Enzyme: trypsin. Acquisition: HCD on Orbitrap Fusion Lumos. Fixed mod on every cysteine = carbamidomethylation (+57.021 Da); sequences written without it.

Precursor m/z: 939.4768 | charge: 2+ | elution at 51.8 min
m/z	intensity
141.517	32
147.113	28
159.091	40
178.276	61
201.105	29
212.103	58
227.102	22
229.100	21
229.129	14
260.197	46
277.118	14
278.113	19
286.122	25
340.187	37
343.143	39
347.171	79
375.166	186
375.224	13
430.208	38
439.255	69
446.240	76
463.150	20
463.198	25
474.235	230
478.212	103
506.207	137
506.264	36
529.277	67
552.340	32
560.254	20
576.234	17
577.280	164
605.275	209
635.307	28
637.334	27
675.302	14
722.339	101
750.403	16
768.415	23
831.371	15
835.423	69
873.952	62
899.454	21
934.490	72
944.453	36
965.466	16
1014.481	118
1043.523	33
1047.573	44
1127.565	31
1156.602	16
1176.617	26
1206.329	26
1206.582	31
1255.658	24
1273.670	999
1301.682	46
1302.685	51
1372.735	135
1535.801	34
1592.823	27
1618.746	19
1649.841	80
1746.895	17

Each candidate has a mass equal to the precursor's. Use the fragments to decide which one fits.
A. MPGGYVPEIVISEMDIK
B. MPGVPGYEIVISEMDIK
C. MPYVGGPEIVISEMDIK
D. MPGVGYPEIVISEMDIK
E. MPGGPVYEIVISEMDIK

A, which is MPGGYVPEIVISEMDIK. Counting the matched b and y ions gives 28 for A, 21 for B, 22 for C, 24 for D and 24 for E.

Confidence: near certain, 99%
Identified fragments:
147.113 → y1
201.105 → a2
212.103 → internal-PGG
227.102 → internal-PE
229.100 → b2
260.197 → y2
278.113 → internal-GGY
286.122 → b3
340.187 → internal-PEI
343.143 → b4
375.166 → internal-PGGY
375.224 → y3
439.255 → internal-VPEI
463.150 → internal-SEMD
474.235 → internal-PGGYV
478.212 → a5
506.207 → b5
506.264 → y4
552.340 → internal-PEIVI
577.280 → a6
605.275 → b6
635.307 → y5
637.334 → y11++
722.339 → y6
831.371 → b8
835.423 → y7
873.952 → y16++
934.490 → y8
944.453 → b9
1043.523 → b10
1047.573 → y9
1156.602 → b11
1176.617 → y10
1255.658 → y11-H2O
1273.670 → y11
1372.735 → y12
1535.801 → y13
1592.823 → y14
1618.746 → b15
1649.841 → y15
1746.895 → y16